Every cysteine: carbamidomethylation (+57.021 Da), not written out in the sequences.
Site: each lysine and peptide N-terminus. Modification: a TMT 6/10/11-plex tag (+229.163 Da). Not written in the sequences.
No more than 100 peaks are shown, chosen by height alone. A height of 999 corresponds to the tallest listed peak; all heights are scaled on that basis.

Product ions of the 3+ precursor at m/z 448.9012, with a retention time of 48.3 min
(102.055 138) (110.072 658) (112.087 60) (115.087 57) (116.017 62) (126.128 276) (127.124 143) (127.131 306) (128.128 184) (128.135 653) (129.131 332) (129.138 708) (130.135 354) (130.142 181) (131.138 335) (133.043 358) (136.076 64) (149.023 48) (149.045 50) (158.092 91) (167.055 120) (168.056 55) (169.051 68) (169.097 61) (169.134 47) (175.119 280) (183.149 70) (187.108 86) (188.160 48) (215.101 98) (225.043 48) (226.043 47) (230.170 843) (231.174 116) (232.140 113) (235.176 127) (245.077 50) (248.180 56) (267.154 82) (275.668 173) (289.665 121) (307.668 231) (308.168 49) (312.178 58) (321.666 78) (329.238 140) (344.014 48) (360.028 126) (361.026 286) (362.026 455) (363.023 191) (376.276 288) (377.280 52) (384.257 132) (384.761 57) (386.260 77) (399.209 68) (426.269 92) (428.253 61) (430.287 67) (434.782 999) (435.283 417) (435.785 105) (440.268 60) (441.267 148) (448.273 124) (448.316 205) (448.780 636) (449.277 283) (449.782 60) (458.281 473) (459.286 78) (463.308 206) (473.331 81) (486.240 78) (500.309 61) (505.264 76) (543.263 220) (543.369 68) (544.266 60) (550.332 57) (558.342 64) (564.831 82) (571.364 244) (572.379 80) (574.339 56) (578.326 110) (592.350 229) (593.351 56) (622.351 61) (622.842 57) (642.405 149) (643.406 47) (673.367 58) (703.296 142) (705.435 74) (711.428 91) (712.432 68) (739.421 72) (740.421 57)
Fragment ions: 230.170 is cleaved tag, 129.138 is reporter ion, 110.072 is imm H, 128.135 is reporter ion, 458.281 is b2, 133.043 is imm C(cam), 130.135 is reporter ion, 131.138 is reporter ion, 129.131 is reporter ion, 127.131 is reporter ion, 175.119 is y1, 126.128 is reporter ion, 571.364 is b3, 543.263 is y5, 128.128 is reporter ion, 130.142 is reporter ion, 642.405 is b4, 127.124 is reporter ion, 703.296 is y6, 329.238 is b1, 102.055 is imm E, 231.174 is cleaved tag isotope, 158.092 is y1-NH3, 459.286 is b2 isotope, 486.240 is y4, 543.369 is a3, 399.209 is y3, 430.287 is a2, 544.266 is y5 isotope, 112.087 is imm R-NH3, 440.268 is b2-H2O, 312.178 is y2, 643.406 is b4 isotope
Candidates, best first:
  VELACGSSHR	confident, 99%
Mods: only the fixed ones; Precursor error: -0.1 ppm; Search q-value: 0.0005; Protein match: N-acetylglucosamine-1-phosphotransferase subunit gamma (GNPTG, A0A8C0NK09); Protein positions: 150-159; Precursor neutral mass: 1343.682 Da; Residues whose order the peaks leave open: none

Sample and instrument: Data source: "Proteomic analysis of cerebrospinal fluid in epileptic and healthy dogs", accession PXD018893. organism=Canis lupus familiaris. Experimental condition: material: cerebrospinal fluid. The proteins were cleaved with trypsin. Instrument used: Q Exactive Plus.